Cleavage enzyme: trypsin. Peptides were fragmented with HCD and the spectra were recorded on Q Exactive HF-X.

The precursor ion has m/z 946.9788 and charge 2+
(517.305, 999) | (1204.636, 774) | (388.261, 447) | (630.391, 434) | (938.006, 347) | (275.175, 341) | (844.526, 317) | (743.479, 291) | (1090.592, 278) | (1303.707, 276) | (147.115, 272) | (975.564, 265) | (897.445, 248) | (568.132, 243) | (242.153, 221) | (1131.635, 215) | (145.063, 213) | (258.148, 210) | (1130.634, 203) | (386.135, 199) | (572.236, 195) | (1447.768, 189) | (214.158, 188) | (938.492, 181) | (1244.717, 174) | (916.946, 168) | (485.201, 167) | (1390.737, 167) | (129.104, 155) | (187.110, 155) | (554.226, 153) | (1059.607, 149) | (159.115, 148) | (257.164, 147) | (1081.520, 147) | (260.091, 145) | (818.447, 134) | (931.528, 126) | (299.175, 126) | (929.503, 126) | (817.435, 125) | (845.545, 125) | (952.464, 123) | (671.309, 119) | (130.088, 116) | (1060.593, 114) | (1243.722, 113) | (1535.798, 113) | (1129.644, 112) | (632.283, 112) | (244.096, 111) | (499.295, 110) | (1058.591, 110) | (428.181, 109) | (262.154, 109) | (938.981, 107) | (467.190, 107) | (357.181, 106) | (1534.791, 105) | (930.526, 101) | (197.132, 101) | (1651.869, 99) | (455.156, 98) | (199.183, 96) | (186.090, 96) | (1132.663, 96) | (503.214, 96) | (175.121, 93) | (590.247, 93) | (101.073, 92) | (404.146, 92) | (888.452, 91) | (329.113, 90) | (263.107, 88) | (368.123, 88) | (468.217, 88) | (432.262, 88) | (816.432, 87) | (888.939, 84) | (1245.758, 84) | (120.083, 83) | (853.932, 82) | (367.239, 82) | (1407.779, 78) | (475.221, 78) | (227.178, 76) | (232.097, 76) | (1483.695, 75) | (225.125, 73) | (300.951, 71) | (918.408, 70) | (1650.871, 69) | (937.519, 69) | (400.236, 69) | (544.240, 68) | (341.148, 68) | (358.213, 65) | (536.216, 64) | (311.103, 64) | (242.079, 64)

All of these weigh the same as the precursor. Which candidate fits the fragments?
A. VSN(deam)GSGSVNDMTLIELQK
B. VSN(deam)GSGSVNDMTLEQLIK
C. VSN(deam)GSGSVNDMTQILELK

A, that is, VSN(deam)GSGSVNDMTLIELQK. How many b and y ions match? 19 for A, 16 for B and 15 for C.

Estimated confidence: very likely
Fragment assignments: 517.305 = y4+ | 1204.636 = y10+ | 388.261 = y3+ | 630.391 = y5+ | 275.175 = y2+ | 844.526 = y7+ | 743.479 = y6+ | 1090.592 = y9+ | 1303.707 = y11+ | 147.115 = y1+ | 975.564 = y8+ | 897.445 = y17++ | 242.153 = int LQ | 145.063 = int GS | 258.148 = y2-NH3+ | 572.236 = b7-H2O+ | 1447.768 = y13+ | 214.158 = int LQ-CO | 485.201 = b6-H2O+ | 1390.737 = y12+ | 129.104 = y1-H2O+ | 187.110 = b2+ | 159.115 = a2+ | 257.164 = y2-H2O+ | 260.091 = int SN(deam)G | 671.309 = b8-H2O+ | 130.088 = y1-NH3+ | 1535.798 = y14+ 13C | 499.295 = y4-H2O+ | 428.181 = b5-H2O+ | 1534.791 = y14+ | 199.183 = int LI-CO | 503.214 = b6+ | 590.247 = b7+ | 101.073 = immonium Q | 888.939 = y17-NH3++ | 853.932 = y16++ | 475.221 = a6+ | 227.178 = int LI | 232.097 = int SGS | 341.148 = b4-H2O+ | 242.079 = int SN(deam)G-H2O